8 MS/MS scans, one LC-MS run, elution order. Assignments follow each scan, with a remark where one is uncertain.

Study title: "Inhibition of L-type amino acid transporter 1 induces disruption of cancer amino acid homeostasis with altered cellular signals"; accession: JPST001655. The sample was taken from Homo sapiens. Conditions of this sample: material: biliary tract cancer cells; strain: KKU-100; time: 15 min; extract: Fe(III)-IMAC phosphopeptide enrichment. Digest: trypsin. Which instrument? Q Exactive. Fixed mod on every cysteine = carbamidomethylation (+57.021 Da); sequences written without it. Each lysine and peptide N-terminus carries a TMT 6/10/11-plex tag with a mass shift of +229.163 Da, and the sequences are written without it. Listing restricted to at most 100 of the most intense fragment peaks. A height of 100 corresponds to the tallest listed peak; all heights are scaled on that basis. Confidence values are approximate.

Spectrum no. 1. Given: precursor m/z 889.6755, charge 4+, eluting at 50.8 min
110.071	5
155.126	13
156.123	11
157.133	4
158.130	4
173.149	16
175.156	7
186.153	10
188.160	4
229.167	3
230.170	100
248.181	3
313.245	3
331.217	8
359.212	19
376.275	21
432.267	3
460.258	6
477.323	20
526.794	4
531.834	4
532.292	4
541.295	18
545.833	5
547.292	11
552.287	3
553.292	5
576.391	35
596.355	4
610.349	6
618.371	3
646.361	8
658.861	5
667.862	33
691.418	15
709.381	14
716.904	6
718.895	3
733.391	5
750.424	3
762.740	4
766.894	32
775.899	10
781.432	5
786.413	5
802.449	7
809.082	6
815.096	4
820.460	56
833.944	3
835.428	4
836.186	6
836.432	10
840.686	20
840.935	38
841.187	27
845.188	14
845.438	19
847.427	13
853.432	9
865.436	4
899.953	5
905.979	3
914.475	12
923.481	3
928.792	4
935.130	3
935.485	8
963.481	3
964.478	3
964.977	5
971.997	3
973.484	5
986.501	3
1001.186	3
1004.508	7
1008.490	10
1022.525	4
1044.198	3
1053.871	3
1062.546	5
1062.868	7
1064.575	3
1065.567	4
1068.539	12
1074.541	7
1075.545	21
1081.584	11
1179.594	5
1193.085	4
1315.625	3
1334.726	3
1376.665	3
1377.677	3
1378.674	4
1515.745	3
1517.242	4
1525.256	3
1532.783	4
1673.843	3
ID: ETSVSKEDT(+79.97)DHEEKAS(+79.97)NEDVTK isolated at M+1
Est. probability: 0.95
Modifications: phosphorylation on T9 and phosphorylation on S16
Elemental formula: C131[13C]16H242N32[15N]4O60P2
Bonds covered: 14 of 21
From protein: PC4 and SFRS1-interacting protein (PSIP1, O75475)
Taxon: Homo sapiens
Marked peaks: y1 +K (376.275) | y2 +T (477.323) | y3 +V (576.391) | y4 +D (691.418) | y5 +E (820.460) | b1 +E (359.212) | b2 +T (460.258) | b3 +S (547.292) | b4 +V (646.361) | b5 +S (733.391) | b6 2+ +K (545.833) | b7 2+ +E (610.349) | b8 +D (1334.726) | b8 2+ (667.862) | b9 +T(+79.97) (1515.745) | y5-H2O (802.449) | b8-H2O 2+ (658.861) | b9-H3PO4 2+ (709.381) | b10-H3PO4 (1532.783) | b10-H3PO4 2+ (766.894) | b11-H3PO4 2+ (835.428) | b12-H3PO4 2+ (899.953) | a1 (331.217) | a2 (432.267) | imm(H) (110.071) | intact tag (230.170)

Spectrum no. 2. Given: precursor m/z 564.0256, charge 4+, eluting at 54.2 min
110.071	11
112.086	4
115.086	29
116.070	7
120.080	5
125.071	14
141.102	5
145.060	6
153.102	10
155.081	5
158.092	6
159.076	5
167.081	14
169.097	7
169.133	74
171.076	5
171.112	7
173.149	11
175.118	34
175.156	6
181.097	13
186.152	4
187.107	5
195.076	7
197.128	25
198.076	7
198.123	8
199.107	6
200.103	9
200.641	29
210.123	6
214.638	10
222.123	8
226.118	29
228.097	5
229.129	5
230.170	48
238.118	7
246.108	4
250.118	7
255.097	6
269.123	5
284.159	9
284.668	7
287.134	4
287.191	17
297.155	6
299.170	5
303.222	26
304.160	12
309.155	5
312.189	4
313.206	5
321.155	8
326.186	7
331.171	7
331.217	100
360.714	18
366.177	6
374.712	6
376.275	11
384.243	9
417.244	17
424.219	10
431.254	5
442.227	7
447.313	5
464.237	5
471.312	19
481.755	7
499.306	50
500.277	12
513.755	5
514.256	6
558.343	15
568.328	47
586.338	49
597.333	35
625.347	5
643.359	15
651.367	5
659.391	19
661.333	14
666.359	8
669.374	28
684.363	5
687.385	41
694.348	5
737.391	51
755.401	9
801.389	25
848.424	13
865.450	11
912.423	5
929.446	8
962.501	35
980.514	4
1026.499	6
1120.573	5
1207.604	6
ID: TPASTPVSGTPQAS(+79.97)PM(+15.99)IER isolated at M+1
Est. probability: 0.95
Modifications: phosphorylation on S14 and oxidation on M16
Elemental formula: C89[13C]4H156N24[15N]O35PS
Bonds covered: 8 of 18
From protein: BAR/IMD domain-containing adapter protein 2-like 1 (BAIAP2L1, Q9UHR4)
Taxon: Homo sapiens
Marked peaks: y1 +R (175.118) | y2 +E (304.160) | y3 +I (417.244) | y5 +PM(+15.99) (661.333) | y5 2+ (331.171) | b1 +T (331.217) | b3 +PA (499.306) | b4 +S (586.338) | b5 +T (687.385) | y1-NH3 (158.092) | y2-NH3 (287.134) | y5-CH4SO (597.333) | y5-CH4SO 2+ (299.170) | y7-H3PO4 (801.389) | y8-H3PO4 (929.446) | y9-H3PO4 (1026.499) | y9-H3PO4 2+ (513.755) | b4-H2O (568.328) | b5-H2O (669.374) | a1 (303.222) | a3 (471.312) | a4 (558.343) | a5 (659.391) | int SGT-H2O (228.097) | int SGT (246.108) | int PVS (284.159) | int PQA (297.155) | int PVSGT (442.227) | imm(R-NH3) (112.086) | intact tag (230.170) | y9-H3PO4 2+ isotope (514.256)

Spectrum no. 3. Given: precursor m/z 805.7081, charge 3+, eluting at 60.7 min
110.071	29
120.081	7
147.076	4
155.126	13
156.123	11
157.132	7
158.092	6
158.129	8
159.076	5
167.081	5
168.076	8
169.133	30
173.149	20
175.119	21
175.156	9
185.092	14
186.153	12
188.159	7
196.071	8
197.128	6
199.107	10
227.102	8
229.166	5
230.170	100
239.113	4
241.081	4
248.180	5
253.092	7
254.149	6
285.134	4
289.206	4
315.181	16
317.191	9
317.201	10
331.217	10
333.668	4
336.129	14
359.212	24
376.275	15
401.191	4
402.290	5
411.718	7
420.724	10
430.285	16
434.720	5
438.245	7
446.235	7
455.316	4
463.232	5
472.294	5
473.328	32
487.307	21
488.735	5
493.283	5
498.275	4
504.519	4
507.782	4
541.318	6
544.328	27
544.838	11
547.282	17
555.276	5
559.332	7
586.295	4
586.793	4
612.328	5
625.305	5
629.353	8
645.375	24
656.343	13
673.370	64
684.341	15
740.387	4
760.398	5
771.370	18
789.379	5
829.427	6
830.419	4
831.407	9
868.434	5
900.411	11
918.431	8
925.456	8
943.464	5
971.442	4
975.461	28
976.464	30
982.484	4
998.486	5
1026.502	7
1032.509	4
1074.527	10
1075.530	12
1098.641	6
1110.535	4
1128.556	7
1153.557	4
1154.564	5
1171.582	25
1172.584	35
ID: SLGGESS(+79.97)GGTTPVGSFHTEAAR isolated at M+1
Est. probability: 0.55
Alternative assignments: SLGGESSGGTT(+79.97)PVGSFHTEAAR isolated at M+1 0.30; SLGGESSGGT(+79.97)TPVGSFHTEAAR isolated at M+1 0.05
From protein: Rho guanine nucleotide exchange factor 11 (ARHGEF11, O15085)
Taxon: Homo sapiens
Marked peaks (first sequence): y1 +R (175.119) | y3 +AA (317.191) | y4 +E (446.235) | y5 +T (547.282) | y6 +H (684.341) | y7 +F (831.407) | y9 +GS (975.461) | y10 +V (1074.527) | y11 +P (1171.582) | y11 2+ (586.295) | b1 +S (317.201) | b2 +L (430.285) | b3 +G (487.307) | b4 +G (544.328) | b5 +E (673.370) | b6 +S (760.398) | y1-NH3 (158.092) | y6-H2O 2+ (333.668) | y11-NH3 (1154.564) | b7-H3PO4 (829.427) | b9-H3PO4 (943.464) | a1 (289.206) | a2 (402.290) | a5 (645.375) | int PVG (254.149) | int PVGSFH (625.305) | imm(H) (110.071) | imm(F) (120.081) | intact tag (230.170) | y11 2+ isotope (586.793) | y9 isotope (976.464) | y10 isotope (1075.530) | y11 isotope (1172.584)

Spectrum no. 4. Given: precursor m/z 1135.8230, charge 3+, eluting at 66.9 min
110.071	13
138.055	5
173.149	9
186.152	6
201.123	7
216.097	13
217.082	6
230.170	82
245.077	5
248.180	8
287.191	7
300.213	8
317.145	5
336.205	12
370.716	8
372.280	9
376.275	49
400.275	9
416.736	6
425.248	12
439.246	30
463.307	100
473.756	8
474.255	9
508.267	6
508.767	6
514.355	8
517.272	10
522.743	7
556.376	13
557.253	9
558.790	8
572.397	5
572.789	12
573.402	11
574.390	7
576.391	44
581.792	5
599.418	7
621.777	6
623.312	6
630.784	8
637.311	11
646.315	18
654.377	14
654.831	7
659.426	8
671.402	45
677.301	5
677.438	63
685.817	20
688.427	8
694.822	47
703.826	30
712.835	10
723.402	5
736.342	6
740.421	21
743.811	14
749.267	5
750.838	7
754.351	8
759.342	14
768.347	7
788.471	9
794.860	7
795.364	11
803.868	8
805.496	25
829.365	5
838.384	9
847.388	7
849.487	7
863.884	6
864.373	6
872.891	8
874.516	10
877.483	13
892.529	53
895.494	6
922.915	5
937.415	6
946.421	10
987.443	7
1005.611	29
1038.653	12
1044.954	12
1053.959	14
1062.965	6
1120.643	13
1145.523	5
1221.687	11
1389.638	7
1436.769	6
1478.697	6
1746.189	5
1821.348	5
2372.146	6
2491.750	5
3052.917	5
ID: GLRDS(+79.97)HS(+79.97)SEEDEAS(+79.97)SQTDLSQTISK
Est. probability: 0.70
Alternative assignments: GLRDS(+79.97)HS(+79.97)SEEDEASS(+79.97)QTDLSQTISK 0.15; GLRDS(+79.97)HS(+79.97)S(+79.97)EEDEASSQTDLSQTISK 0.10
From protein: Torsin-1A-interacting protein 1 (TOR1AIP1, Q5JTV8)
Taxon: Homo sapiens
Marked peaks (first sequence): y1 +K (376.275) | y2 +S (463.307) | y3 +I (576.391) | y4 +T (677.438) | y5 +Q (805.496) | y6 +S (892.529) | y7 +L (1005.611) | y8 +D (1120.643) | y9 +T (1221.687) | y11 +SQ (1436.769) | b1 +G (287.191) | b2 +L (400.275) | b3 +R (556.376) | b4 +D (671.402) | b4 2+ (336.205) | y4-H2O (659.426) | y5-NH3 (788.471) | y6-H2O (874.516) | b4-NH3 (654.377) | b5-H3PO4 (740.421) | b5-H3PO4 2+ (370.716) | b6-H3PO4 (877.483) | b6-H3PO4 2+ (439.246) | b7-H3PO4 2+ (522.743) | b9-H3PO4 2+ (630.784) | a2 (372.280) | int LS (201.123) | int SQ (216.097) | int SE (217.082) | int ED (245.077) | int SQT (317.145) | imm(H) (110.071) | intact tag (230.170)

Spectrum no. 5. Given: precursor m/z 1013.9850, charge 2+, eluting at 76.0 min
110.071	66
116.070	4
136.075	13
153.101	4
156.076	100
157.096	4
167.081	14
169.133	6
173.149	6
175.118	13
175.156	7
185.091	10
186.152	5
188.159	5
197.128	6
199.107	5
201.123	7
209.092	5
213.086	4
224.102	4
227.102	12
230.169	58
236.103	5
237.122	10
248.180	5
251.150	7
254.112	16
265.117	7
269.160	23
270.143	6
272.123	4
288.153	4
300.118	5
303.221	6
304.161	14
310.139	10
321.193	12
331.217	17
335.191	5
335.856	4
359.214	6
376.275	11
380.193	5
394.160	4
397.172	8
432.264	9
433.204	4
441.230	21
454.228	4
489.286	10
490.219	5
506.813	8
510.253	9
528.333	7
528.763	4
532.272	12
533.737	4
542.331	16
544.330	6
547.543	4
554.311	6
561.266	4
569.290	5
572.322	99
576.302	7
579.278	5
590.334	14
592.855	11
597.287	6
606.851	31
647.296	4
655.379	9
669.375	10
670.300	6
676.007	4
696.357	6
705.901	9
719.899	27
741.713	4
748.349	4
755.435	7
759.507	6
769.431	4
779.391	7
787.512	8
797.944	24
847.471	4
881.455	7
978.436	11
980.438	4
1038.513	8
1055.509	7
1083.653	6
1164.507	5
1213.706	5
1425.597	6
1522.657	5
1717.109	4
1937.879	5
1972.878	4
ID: TTGT(+79.97)PPDSSLVTYELH
Est. probability: 0.98
Modifications: phosphorylation on T4
Elemental formula: C83[13C]4H137N19[15N]O33P
Precursor error: +2.7 ppm
Bonds covered: 7 of 15
From protein: Dynactin subunit 2 (DCTN2, Q13561)
Taxon: Homo sapiens
Marked peaks: y1 +H (156.076) | y2 +L (269.160) | y4 +YE (561.266) | b1 +T (331.217) | b2 +T (432.264) | b3 +G (489.286) | b4 +T(+79.97) (670.300) | y2-H2O (251.150) | y3-H2O (380.193) | b4-H3PO4 (572.322) | b5-H3PO4 (669.375) | b7-H3PO4 (881.455) | b9-H3PO4 (1055.509) | a1 (303.221) | int SSL-H2O (270.143) | int SSL (288.153) | int PDS (300.118) | int PPD (310.139) | int TYE (394.160) | int PPDS (397.172) | int PPDSSL (597.287) | imm(H) (110.071) | imm(Y) (136.075) | intact tag (230.169)

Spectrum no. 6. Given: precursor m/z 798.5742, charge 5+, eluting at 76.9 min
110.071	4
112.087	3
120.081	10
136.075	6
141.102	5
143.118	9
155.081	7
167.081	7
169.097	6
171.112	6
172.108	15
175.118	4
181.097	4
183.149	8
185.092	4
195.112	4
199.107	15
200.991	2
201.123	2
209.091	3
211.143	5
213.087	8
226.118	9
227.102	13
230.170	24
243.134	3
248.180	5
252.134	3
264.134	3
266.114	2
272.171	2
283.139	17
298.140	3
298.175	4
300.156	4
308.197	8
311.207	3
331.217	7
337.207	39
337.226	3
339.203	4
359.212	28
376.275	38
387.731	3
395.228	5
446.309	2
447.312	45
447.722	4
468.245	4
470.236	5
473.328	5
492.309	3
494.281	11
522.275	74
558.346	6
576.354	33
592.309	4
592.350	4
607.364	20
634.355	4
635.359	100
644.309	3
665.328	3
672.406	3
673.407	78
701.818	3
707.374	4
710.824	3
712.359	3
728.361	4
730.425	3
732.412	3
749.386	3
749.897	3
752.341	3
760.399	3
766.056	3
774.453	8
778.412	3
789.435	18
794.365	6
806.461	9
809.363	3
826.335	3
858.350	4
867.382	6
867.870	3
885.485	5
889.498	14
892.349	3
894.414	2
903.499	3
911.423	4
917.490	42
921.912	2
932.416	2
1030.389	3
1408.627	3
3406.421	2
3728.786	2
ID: EYIPGQPPLS(+79.97)QSSDSS(+79.97)PTRNSEPAGLETPEAK isolated at M+1
Est. probability: 0.10
Alternative assignments: EYIPGQPPLSQSSDSS(+79.97)PTRNS(+79.97)EPAGLETPEAK isolated at M+1 0.10; EYIPGQPPLSQSS(+79.97)DSS(+79.97)PTRNSEPAGLETPEAK isolated at M+1 0.05; EYIPGQPPLSQSSDS(+79.97)S(+79.97)PTRNSEPAGLETPEAK isolated at M+1 0.05
Marked peaks (first sequence): y1 +K (376.275) | y2 +A (447.312) | y3 +E (576.354) | y4 +P (673.407) | y4 2+ (337.207) | y5 +T (774.453) | y5 2+ (387.731) | y6 +E (903.499) | b1 +E (359.212) | b2 +Y (522.275) | b3 +I (635.359) | b4 +P (732.412) | b5 +G (789.435) | b6 +Q (917.490) | y3-H2O (558.346) | y6-H2O (885.485) | a1 (331.217) | a2 (494.281) | a3 (607.364) | a6 (889.498) | int PA-CO (141.102) | int GL-CO (143.118) | int PG (155.081) | int PA (169.097) | int GL (171.112) | int PT-H2O (181.097) | int IP-CO (183.149) | int PP (195.112) | int PT (199.107) | int EP-H2O (209.091) | int IP (211.143) | int QP (226.118) | int EP (227.102) | int LE (243.134) | int PGQ (283.139) | int EPA (298.140) | int GLE (300.156) | int PPL (308.197) | int PAGL (339.203) | int PAGLE (468.245) | imm(R-NH3) (112.087) | imm(Y) (136.075) | intact tag (230.170)

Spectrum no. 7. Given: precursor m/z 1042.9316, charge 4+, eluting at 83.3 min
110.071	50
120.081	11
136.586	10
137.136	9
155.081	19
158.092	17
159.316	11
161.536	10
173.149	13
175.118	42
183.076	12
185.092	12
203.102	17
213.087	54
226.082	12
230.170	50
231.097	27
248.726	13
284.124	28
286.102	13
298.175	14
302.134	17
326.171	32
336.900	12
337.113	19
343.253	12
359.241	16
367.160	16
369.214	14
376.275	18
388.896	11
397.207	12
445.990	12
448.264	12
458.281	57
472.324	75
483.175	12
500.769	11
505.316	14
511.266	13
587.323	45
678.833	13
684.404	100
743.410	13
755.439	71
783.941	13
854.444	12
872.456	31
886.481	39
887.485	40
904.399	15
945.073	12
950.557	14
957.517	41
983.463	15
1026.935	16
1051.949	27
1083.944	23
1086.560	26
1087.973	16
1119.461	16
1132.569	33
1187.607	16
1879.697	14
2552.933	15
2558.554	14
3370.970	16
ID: IDEPSTPYHSM(+15.99)MGDDEDACS(+79.97)DTEATEAMAPDILAR isolated at M+2
Est. probability: 0.35
Alternative assignments: IDEPSTPYHSMM(+15.99)GDDEDACS(+79.97)DTEATEAMAPDILAR isolated at M+2 0.25; IDEPSTPYHSM(+15.99)MGDDEDACSDT(+79.97)EATEAMAPDILAR isolated at M+2 0.20; IDEPSTPYHS(+79.97)M(+15.99)MGDDEDACSDTEATEAMAPDILAR isolated at M+2 0.05
From protein: Protein phosphatase inhibitor 2 (PPP1R2, P41236)
Taxon: Homo sapiens
Marked peaks (first sequence): y1 +R (175.118) | y3 +LA (359.241) | y4 +I (472.324) | y6 +PD (684.404) | y7 +A (755.439) | y8 +M (886.481) | y9 +A (957.517) | y10 +E (1086.560) | y11 +T (1187.607) | b1 +I (343.253) | b2 +D (458.281) | b3 +E (587.323) | b6 +PST (872.456) | b8 +PY (1132.569) | b10 2+ +HS (678.833) | y1-NH3 (158.092) | y7-H2O 2+ (369.214) | b6-H2O (854.444) | int PS (185.092) | int TE-CO (203.102) | int PD (213.087) | int TE (231.097) | int APD (284.124) | int TEA (302.134) | int PDI (326.171) | int APDI (397.207) | imm(H) (110.071) | intact tag (230.170) | y8 isotope (887.485)

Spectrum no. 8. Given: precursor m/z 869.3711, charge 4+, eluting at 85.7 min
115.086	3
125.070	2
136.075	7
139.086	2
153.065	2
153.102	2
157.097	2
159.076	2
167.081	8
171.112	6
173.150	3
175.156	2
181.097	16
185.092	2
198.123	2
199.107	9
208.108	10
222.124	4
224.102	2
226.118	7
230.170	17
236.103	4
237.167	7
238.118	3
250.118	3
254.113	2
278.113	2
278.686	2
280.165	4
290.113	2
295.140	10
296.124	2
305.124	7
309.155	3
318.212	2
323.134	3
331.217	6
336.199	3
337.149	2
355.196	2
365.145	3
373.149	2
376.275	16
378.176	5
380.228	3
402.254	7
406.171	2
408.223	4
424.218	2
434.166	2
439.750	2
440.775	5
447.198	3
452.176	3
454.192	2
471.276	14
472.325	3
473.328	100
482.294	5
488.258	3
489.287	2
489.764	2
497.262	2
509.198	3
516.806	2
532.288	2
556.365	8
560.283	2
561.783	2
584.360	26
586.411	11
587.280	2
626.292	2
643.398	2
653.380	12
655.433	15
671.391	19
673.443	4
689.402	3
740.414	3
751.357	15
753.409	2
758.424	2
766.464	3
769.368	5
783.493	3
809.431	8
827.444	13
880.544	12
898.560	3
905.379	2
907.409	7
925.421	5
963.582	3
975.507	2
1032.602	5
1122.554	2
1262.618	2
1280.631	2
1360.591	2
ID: TASIS(+79.97)SS(+79.97)PS(+79.97)EGTPTVGSYGCTPQS(+79.97)LPK
Est. probability: 0.70
Alternative assignments: TASISS(+79.97)S(+79.97)PS(+79.97)EGTPTVGSYGCTPQS(+79.97)LPK 0.15
From protein: La-related protein 1 (LARP1, Q6PKG0)
Taxon: Homo sapiens
Marked peaks (first sequence): y1 +K (376.275) | y2 +P (473.328) | y2 2+ (237.167) | y3 +L (586.411) | y4 +S(+79.97) (753.409) | y6 2+ +PQ (489.764) | b1 +T (331.217) | b2 +A (402.254) | b3 +S (489.287) | b5 +IS(+79.97) (769.368) | y4-H3PO4 (655.433) | y5-H3PO4 (783.493) | y6-H3PO4 (880.544) | y6-H3PO4 2+ (440.775) | b3-H2O (471.276) | b4-H2O (584.360) | b5-H3PO4 (671.391) | b5-H2O (751.357) | b6-H3PO4 (758.424) | b7-H3PO4 (925.421) | int VG (157.097) | int AS (159.076) | int TP-CO (171.112) | int TP-H2O (181.097) | int PQ-CO (198.123) | int TP (199.107) | int PQ (226.118) | int PTVG (355.196) | int GSYG (365.145) | imm(Y) (136.075) | intact tag (230.170)